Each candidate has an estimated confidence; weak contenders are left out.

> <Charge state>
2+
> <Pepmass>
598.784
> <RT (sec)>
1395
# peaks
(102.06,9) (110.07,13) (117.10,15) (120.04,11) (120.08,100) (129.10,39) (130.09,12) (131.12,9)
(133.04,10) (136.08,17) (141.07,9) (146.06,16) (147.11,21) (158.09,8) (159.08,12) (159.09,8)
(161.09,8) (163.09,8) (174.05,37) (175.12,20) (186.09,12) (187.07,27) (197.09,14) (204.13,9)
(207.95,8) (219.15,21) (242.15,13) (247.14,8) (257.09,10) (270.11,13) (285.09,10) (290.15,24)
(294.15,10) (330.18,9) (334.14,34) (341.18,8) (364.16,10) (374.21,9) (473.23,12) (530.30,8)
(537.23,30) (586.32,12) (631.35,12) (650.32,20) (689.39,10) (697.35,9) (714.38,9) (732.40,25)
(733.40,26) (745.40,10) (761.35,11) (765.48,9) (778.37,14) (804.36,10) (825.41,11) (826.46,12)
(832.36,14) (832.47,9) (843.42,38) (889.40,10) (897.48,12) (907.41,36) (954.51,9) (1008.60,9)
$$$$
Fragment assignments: 147.11 -> y1; 294.15 -> y2; 537.23 -> y4; 650.32 -> y5; 778.37 -> y6; 907.41 -> y7; 290.15 -> b2; 129.10 -> y1-H2O; 130.09 -> y1-NH3; 473.23 -> y4-CH4SO; 586.32 -> y5-CH4SO; 714.38 -> y6-CH4SO; 761.35 -> y6-NH3; 843.42 -> y7-CH4SO; 889.40 -> y7-H2O; 102.06 -> immonium E; 159.09 -> immonium W
Best hit: VW(+3.99)EQIDQM(+15.99)K
How sure: 0.90
Modified residues: oxidation to kynurenine on W2 and oxidation on M8
Formula: C51H81N13O18S
Calculated mass: 1195.5543 Da
Share of listed intensity explained: 31%
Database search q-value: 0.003
Protein match: Cytoplasmic dynein 1 heavy chain 1 (DYNC1H1, Q14204)
Observed mass: 1195.553 Da

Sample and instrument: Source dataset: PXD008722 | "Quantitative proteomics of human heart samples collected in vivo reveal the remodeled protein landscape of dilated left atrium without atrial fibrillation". Sample origin: Homo sapiens. Sample details: material: right atrium biopsy; clinical group: mitral valve regurgitation; fraction: 12. Peptides were generated by digestion with trypsin. Instrument used: Q Exactive. Fragmentation used: HCD.